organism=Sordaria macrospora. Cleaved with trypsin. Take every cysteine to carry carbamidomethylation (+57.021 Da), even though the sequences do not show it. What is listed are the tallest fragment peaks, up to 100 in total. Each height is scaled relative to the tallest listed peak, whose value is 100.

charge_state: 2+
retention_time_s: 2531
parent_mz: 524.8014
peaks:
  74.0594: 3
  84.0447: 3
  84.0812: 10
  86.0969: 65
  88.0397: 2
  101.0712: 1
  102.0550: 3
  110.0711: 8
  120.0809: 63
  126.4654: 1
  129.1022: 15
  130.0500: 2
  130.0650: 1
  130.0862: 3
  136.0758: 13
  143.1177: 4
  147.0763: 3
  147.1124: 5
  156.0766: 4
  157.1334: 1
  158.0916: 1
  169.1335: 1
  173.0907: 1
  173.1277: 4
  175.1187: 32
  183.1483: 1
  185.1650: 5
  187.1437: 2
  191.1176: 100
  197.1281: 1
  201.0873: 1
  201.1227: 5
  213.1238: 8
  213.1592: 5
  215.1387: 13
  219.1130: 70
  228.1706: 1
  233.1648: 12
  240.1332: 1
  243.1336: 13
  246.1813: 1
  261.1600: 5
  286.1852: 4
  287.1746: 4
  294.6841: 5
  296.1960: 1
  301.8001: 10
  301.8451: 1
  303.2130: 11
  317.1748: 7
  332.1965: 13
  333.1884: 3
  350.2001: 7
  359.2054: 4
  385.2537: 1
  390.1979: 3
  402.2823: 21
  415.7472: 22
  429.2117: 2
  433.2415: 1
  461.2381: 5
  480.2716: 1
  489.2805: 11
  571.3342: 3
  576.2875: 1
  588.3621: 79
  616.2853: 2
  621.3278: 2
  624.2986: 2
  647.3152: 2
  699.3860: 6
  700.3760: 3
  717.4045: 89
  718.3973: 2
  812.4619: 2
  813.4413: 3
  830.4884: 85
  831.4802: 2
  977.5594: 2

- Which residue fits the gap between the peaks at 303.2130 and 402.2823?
  The difference is 99.0693, which corresponds to valine (V), residue mass 99.0684.

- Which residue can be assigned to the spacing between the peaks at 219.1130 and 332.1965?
  The two peaks differ by 113.0835; this matches leucine or isoleucine (L/I), residue mass 113.0841.

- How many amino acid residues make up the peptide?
  Number of residues: 8.

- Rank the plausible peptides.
  AFLEWVKR [99%]

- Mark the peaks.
  84.04 [immonium E-H2O], 84.08 [immonium K-NH3], 86.10 [immonium L/I], 102.06 [immonium E], 120.08 [immonium F], 158.09 [y(1)-NH3], 175.12 [y(1)], 191.12 [a(2)], 215.14 [internal-LE-CO], 219.11 [b(2)], 228.17 [internal-VK], 233.16 [internal-FL-CO], 243.13 [internal-LE], 261.16 [internal-FL], 286.19 [y(2)-NH3], 294.68 [y(4)^2], 303.21 [y(2)], 332.20 [b(3)], 350.20 [y(5)-H2O^2], 359.21 [y(5)^2], 385.25 [y(3)-NH3], 402.28 [y(3)], 415.75 [y(6)^2], 429.21 [internal-LEW], 433.24 [a(4)], 461.24 [b(4)], 480.27 [y(7)-H2O^2], 489.28 [y(7)^2], 571.33 [y(4)-NH3], 588.36 [y(4)], 647.32 [b(5)], 699.39 [y(5)-H2O], 700.38 [y(5)-NH3], 717.40 [y(5)], 830.49 [y(6)], 977.56 [y(7)]

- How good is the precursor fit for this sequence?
  The computed m/z is 524.8006; the error is therefore +1.6 ppm.

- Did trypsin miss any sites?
  1 left uncut: after K7.